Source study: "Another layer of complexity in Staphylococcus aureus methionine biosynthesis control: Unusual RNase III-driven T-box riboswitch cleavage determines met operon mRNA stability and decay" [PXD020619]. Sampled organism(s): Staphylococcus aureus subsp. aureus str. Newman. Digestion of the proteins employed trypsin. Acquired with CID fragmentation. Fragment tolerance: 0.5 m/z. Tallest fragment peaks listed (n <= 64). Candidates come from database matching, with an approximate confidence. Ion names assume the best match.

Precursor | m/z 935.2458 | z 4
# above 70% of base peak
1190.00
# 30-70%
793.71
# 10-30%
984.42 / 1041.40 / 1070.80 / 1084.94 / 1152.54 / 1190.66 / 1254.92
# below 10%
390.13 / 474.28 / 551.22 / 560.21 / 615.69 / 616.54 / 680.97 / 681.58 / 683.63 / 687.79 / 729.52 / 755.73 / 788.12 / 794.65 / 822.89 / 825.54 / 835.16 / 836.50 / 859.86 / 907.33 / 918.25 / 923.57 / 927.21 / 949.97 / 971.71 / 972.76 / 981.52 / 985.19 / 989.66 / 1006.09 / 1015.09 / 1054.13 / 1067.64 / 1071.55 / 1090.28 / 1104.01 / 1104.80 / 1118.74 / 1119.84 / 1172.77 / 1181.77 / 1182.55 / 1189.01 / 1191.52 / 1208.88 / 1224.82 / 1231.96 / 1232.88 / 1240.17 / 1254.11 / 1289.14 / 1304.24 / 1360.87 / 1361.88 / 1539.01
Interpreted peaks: {"y16++": 984.42, "y17++ +N": 1041.40, "y18++ +S": 1084.94, "y20++ +PI": 1190.00, "y20+++": 793.71, "b10": 1118.74, "b11 +I": 1231.96, "b12 +E": 1360.87, "b9 or y7": 971.71, "b10 isotope": 1119.84, "b11 isotope": 1232.88, "b12 isotope": 1361.88}
Leading candidate: EITDKTVALFIEPISNPQMIAIDVKPYYQLC(cam)K
Probability correct: 0.90
Monoisotopic mass: 3736.9460 Da | Precursor error: +2.2 ppm | Intensity explained: 47% | Bond coverage: 6 of 31 | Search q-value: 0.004 | Measured neutral mass: 3736.954 Da | Order not shown by the fragments: E1-F10, P13-I14, P17-K32